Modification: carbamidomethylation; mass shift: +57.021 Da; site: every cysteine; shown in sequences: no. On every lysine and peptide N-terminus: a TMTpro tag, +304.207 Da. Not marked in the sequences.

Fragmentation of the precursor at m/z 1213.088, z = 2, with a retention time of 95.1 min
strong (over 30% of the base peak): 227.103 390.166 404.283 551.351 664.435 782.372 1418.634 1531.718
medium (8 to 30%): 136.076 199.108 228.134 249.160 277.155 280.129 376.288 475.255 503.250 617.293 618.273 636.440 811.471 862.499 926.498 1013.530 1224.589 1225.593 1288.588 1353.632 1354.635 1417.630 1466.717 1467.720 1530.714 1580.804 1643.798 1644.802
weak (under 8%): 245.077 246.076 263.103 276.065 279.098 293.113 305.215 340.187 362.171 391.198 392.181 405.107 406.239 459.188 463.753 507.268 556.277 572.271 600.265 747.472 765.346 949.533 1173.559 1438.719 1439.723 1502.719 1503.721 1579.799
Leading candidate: VFIM[+15.9949]DSCDELIPEYLNF (99%)
Modified residues: oxidation on M4; Chemical formula: C104[13C]7H166N20[15N]2O34S2; Calculated monoisotopic mass: 2424.1554 Da; Intensity explained: 75%; Cleavages seen: 13 of 16; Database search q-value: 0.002; Protein: Heat shock protein HSP 90-beta (Hsp90ab1, P11499); Location: 360-376; Protein's organism: Mus musculus; Measured neutral mass: 2424.161 Da
Peak labels: {"280.129": "y2", "556.277": "y4", "782.372": "y6", "404.283": "b1", "551.351": "b2", "664.435": "b3", "811.471": "b4", "926.498": "b5", "1013.530": "b6", "1173.559": "b7", "1288.588": "b8", "1417.630": "b9", "1530.714": "b10", "1643.798": "b11", "263.103": "y2-17", "765.346": "y6-17", "747.472": "b4-64", "862.499": "b5-64", "949.533": "b6-64", "1224.589": "b8-64", "1353.632": "b9-64", "1466.717": "b10-64", "1579.799": "b11-64", "376.288": "a1", "636.440": "a3", "1502.719": "a10", "340.187": "int(IPE)", "390.166": "int(PEY)", "391.198": "int(YLN)", "405.107": "int(CDE)", "503.250": "int(IPEY)", "617.293": "int(PEYLN)", "136.076": "imm(Y)", "305.215": "tag ion", "1225.593": "b8-64 M+1", "1354.635": "b9-64 M+1", "1418.634": "b9 M+1", "1467.720": "b10-64 M+1", "1503.721": "a10 M+1", "1531.718": "b10 M+1", "1580.804": "b11-64 M+1", "1644.802": "b11 M+1"}

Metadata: The study's record names Acyrthosiphon pisum and Mus musculus. Sample conditions: material: tissue membrane protein fraction (pooled TMT mix of six tissues); tmt channels: kidney, heart, brain, liver, brown adipose tissue, white adipose tissue (2 replicates each), tissue mixture; extract: SDC-ACE enriched de-palmitoylated peptides; method: TMTpro labelling, high pH RP fractionation, Orbitrap Exploris 480, HCD; fraction: high pH fraction 04. Digestion protease: trypsin. Fragmentation: HCD.